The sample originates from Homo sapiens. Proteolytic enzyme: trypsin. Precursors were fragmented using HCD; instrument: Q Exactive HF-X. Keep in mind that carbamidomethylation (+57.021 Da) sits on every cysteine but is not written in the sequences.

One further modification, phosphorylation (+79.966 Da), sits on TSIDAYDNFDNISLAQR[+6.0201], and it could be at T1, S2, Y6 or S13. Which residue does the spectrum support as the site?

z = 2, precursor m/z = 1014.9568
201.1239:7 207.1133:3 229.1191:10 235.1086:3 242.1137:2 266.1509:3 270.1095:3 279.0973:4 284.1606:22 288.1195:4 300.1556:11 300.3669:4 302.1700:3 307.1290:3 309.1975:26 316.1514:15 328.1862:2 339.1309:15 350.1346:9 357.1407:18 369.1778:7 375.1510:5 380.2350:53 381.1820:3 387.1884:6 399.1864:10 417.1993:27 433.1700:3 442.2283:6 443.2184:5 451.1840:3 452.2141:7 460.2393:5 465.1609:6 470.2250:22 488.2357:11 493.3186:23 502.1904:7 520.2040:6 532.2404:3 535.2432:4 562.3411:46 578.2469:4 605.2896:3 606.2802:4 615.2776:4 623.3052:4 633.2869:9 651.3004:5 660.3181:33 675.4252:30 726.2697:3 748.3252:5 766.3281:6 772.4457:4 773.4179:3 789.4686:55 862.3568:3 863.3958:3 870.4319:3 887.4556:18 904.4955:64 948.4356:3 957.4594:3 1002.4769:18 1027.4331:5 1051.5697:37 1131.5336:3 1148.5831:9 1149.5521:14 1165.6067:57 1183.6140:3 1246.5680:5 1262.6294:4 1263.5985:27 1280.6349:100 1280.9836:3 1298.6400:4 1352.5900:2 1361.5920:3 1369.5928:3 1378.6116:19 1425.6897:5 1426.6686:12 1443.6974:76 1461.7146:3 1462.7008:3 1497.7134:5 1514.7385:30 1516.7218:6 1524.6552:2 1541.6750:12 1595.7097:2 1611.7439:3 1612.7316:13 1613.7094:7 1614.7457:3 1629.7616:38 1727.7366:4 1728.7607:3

S13 bears the modification, and the peptide is TSIDAYDNFDNIS[+79.9663]LAQR[+6.0201]. The fragment evidence, y5 at 660.3181, y10 at 1263.5985 and y11 at 1378.6116, agrees with S13 but not with Y6. It is S13, and not S2, that fits b4 at 417.1993, y5 at 660.3181 and y10 at 1263.5985. For b4 at 417.1993, y5 at 660.3181 and y10 at 1263.5985, S13 gives a match and placement on T1 gives none.

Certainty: near certain, 99%
Ion assignments: 201.1239 [SI internal], 207.1133 [AY-CO internal], 229.1191 [ID internal], 235.1086 [AY internal], 279.0973 [YD internal], 284.1606 [b3-H2O], 300.1556 [IDA internal], 302.1700 [b3], 309.1975 [y2], 316.1514 [SID internal], 350.1346 [DAY internal], 380.2350 [y3], 387.1884 [SIDA internal], 399.1864 [b4-H2O], 417.1993 [b4], 460.2393 [a5], 465.1609 [DAYD internal], 470.2250 [b5-H2O], 488.2357 [b5], 493.3186 [y4], 562.3411 [y5-H3PO4], 623.3052 [a6], 633.2869 [b6-H2O], 651.3004 [b6], 660.3181 [y5], 675.4252 [y6-H3PO4], 748.3252 [b7-H2O], 766.3281 [b7], 789.4686 [y7-H3PO4], 862.3568 [b8-H2O], 887.4556 [y7], 904.4955 [y8-H3PO4], 1002.4769 [y8], 1027.4331 [b9], 1051.5697 [y9-H3PO4], 1131.5336 [y9-H2O], 1149.5521 [y9], 1165.6067 [y10-H3PO4], 1246.5680 [y10-NH3], 1263.5985 [y10], 1280.6349 [y11-H3PO4], 1361.5920 [y11-NH3], 1369.5928 [b12], 1378.6116 [y11], 1443.6974 [y12-H3PO4], 1514.7385 [y13-H3PO4], 1524.6552 [y12-NH3], 1541.6750 [y12], 1612.7316 [y13], 1629.7616 [y14-H3PO4], 1727.7366 [y14]